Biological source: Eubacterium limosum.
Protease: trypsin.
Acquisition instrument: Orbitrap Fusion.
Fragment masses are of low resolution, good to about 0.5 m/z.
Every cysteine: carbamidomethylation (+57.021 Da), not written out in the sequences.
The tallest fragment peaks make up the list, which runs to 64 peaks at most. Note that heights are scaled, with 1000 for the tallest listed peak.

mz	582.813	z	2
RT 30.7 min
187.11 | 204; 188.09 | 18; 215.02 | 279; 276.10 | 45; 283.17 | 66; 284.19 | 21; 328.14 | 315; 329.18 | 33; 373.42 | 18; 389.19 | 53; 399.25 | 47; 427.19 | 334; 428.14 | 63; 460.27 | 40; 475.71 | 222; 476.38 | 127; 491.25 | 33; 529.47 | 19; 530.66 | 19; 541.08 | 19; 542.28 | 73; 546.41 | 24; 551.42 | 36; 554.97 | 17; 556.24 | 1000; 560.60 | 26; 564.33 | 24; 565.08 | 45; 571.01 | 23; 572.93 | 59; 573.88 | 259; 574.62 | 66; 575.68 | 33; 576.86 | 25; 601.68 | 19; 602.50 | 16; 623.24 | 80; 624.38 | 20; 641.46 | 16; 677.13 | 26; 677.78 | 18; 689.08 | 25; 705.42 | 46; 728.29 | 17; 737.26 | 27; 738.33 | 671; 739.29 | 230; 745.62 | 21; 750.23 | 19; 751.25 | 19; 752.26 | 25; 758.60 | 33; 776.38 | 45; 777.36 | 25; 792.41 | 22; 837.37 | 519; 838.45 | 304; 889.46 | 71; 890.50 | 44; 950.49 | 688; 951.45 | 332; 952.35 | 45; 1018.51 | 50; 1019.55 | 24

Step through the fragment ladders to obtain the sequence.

For the precursor at m/z 582.813 in charge state 2+, the neutral mass is 1163.611 Da.

y series from the C-terminal end, starting value H2O + H+ (19.018):
y2 276.10: +257.08 = a gap that fits A + W, or C(+57.02) + P, or E + K/Q, or R + T (order open)
y3 389.19: +113.09 = L/I
y4 460.27: +71.08 = A
y5 623.24: +162.97 = Y
y6 738.33: +115.09 = D
y7 837.37: +99.04 = V
y8 950.49: +113.12 = L/I
From the last y ion up to MH+: 214.13 = a gap that fits D + V, or L/I + T (order open)

b series (read from the N-terminus; start 1.007, a proton):
b2 215.02: +214.01 = a gap that fits D + V, or L/I + T (order open)
b3 328.14: +113.12 = L/I
b4 427.19: +99.05 = V
b5 542.28: +115.09 = D
b6 705.42: +163.14 = Y
b7 776.38: +70.96 = A
b8 889.46: +113.08 = L/I
b9 1018.51: +129.05 = E
From the last b ion to the whole peptide (MH+ - H2O): 128.10 = K/Q

Partial sequence: {214.01}LVDYALE(K/Q). Each L may be isoleucine.

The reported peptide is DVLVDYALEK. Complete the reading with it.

Gap 214.01 -> DV (214.095)
The peptide's calculated mass is 1163.607 Da.

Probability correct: 0.99
Peaks accounted for:
y8+: 950.49
y6+: 738.33
y7+: 837.37
b4+: 427.19
y8+ M+1: 951.45
b3+: 328.14
y7+ M+1: 838.45
b2+: 215.02
parent-H2O++: 573.88
y6+ M+1: 739.29
y8++: 475.71
a2+: 187.11
y5+: 623.24
b5+: 542.28
b8+: 889.46
b4+ M+1: 428.14
y3+: 389.19
b9+: 1018.51
a4+: 399.25
b6+: 705.42
b7+: 776.38
y2+: 276.10
b8+ M+1: 890.50
y4+: 460.27
b7+ M+1: 777.36
b9+ M+1: 1019.55
y5+ M+1: 624.38